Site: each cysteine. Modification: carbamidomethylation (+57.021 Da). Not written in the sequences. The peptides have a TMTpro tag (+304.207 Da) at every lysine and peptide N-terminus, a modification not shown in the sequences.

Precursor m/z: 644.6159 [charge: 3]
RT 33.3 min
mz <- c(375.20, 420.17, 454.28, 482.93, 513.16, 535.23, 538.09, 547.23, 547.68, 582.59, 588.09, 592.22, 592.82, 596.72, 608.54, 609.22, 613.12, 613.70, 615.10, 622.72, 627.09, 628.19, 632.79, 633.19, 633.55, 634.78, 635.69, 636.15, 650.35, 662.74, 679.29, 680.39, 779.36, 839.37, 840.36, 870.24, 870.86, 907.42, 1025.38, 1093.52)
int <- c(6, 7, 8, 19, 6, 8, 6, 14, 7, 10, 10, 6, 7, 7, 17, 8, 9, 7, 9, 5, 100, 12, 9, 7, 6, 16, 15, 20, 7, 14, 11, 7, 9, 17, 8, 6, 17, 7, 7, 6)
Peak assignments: 375.20 is y3; 420.17 is y7 2+; 482.93 is b6 2+; 513.16 is y9 2+; 535.23 is y4; 547.23 is b7 2+; 627.09 is b8 2+; 632.79 is y11-H2O 2+; 650.35 is b3; 679.29 is y6; 779.36 is b4; 839.37 is y7; 840.36 is y7 isotope; 870.86 is b13-H2O 2+ or b13-NH3 2+; 907.42 is b5; 1025.38 is y9; 1093.52 is b7
Proposed peptides:
- NACEQGECGSCTVR [99%]
PTMs: only the fixed ones
Calculated monoisotopic mass: 1930.8256 Da
Precursor mass error: +0.1 ppm
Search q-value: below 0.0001
Residues whose order the peaks leave open: N1-C3, G9-S10, T12-R14

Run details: Origin (species): Streptomyces formicae. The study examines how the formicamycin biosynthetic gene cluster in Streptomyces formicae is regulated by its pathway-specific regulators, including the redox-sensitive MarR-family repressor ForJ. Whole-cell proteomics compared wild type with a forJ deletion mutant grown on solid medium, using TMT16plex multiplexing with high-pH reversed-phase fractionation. Proteins were digested with trypsin. The spectra come from Orbitrap Eclipse, and fragmentation was by CID. Fragment masses are of low resolution, good to about 0.5 m/z.